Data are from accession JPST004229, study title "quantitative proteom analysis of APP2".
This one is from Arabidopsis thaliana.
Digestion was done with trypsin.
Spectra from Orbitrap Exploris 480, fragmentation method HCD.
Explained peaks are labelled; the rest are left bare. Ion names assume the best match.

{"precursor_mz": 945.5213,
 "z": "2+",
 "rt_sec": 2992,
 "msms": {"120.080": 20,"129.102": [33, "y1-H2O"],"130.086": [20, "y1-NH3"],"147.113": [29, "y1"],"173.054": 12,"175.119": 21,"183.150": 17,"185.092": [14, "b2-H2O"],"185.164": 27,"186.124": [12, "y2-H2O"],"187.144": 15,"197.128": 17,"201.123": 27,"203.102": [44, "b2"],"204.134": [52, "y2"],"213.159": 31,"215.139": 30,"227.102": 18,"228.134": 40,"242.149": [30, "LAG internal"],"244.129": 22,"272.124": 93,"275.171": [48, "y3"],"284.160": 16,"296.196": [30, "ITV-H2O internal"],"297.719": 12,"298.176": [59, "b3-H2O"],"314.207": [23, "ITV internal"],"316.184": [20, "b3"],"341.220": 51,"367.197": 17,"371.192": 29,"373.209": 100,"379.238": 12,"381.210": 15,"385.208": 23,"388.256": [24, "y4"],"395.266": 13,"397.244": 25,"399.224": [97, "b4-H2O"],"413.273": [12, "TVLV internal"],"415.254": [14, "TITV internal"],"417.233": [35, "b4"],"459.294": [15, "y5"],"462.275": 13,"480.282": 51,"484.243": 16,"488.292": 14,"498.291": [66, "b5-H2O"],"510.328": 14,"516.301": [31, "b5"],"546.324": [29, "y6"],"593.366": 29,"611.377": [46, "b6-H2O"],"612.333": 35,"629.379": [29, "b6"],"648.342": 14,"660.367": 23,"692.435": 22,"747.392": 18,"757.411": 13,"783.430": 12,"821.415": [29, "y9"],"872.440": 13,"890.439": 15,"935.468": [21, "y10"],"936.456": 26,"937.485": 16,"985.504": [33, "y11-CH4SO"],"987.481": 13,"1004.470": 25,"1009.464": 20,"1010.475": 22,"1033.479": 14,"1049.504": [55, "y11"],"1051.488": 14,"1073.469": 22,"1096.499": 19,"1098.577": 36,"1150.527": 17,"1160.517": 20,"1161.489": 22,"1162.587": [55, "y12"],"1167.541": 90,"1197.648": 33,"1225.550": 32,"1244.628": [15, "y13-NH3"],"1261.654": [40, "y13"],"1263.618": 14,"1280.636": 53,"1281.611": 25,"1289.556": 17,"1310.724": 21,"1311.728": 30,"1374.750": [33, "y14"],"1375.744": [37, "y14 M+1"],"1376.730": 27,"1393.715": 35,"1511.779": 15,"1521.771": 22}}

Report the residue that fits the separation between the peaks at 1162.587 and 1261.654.
The gap equals 99.067 and corresponds to valine (V), which has a residue mass of 99.068.

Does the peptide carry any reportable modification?
Yes, record oxidation on M13.

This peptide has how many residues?
19 residues in total.

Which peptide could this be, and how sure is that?
TTITVLVLNNGAM[Oxidation]SALAGK
Match confidence: 0.99

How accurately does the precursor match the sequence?
The error is -0.6 ppm, given a calculated m/z of 945.5219.